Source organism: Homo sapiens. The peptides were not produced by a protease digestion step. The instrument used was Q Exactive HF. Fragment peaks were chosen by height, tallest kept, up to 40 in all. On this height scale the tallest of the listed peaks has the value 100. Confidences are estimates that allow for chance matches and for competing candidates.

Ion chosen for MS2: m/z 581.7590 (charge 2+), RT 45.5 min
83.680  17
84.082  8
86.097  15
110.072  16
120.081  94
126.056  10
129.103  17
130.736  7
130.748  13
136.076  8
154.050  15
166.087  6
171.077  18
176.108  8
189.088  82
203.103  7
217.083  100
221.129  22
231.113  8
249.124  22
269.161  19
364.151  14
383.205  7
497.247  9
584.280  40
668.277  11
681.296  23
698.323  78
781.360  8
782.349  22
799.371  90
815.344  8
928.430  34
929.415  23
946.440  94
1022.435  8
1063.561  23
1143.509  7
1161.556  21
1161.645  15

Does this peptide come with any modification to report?
Modifications to report: none.

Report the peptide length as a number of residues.
Length: 10 residues.

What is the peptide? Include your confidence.
1) SEFTNSNNHL (almost certain, 99%)

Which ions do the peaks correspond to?
269.161 is y2, 383.205 is y3, 497.247 is y4, 584.280 is y5, 698.323 is y6, 799.371 is y7, 946.440 is y8, 217.083 is b2, 364.151 is b3, 681.296 is y6-17, 781.360 is y7-18, 782.349 is y7-17, 928.430 is y8-18, 929.415 is y8-17, 189.088 is a2, 221.129 is int FT-28, 231.113 is int FT-18, 249.124 is int FT, 86.097 is Imm-L/I, 110.072 is Imm-H, 120.081 is Imm-F

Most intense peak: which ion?
The peak at m/z 217.083 is b2: the first 2 residues (SE), charge 1+.

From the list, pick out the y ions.
y2, y3, y4, y5, y6, y7 and y8.

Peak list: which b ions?
b2 and b3.